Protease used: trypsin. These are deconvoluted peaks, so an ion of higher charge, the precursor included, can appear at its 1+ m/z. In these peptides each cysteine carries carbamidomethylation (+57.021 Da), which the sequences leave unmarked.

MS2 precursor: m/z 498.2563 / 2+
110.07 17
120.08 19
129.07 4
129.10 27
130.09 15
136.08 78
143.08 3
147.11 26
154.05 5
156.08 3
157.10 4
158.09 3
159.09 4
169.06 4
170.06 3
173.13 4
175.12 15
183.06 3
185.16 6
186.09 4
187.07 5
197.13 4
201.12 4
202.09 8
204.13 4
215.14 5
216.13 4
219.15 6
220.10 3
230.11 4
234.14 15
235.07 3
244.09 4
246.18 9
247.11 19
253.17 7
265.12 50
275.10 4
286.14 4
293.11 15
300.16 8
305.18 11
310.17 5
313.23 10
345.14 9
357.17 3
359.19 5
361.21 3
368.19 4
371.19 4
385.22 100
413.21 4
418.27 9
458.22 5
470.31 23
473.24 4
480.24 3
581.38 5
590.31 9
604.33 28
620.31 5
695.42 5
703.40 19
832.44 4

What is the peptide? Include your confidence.
EYVGELASK (0.99)

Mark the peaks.
129.10 y1-H2O; 130.09 y1-NH3; 136.08 imm. Y; 147.11 y1; 201.12 y4-NH3++; 216.13 y2-H2O; 234.14 y2; 265.12 a2; 275.10 b2-H2O; 286.14 internal-VGE; 293.11 b2; 300.16 internal-GEL; 305.18 y3; 371.19 internal-GELA; 418.27 y4; 604.33 y6; 703.40 y7

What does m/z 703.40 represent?
Ion: y7. m/z: 703.40. Corresponds to the last 7 residues (VGELASK), charge 1+.

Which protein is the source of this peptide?
Alpha N-terminal protein methyltransferase 1 (LOC118273230, A0A2H1WR58, Spodoptera frugiperda), residues 100 to 108.

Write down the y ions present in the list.
y1, y2, y3, y4, y6 and y7.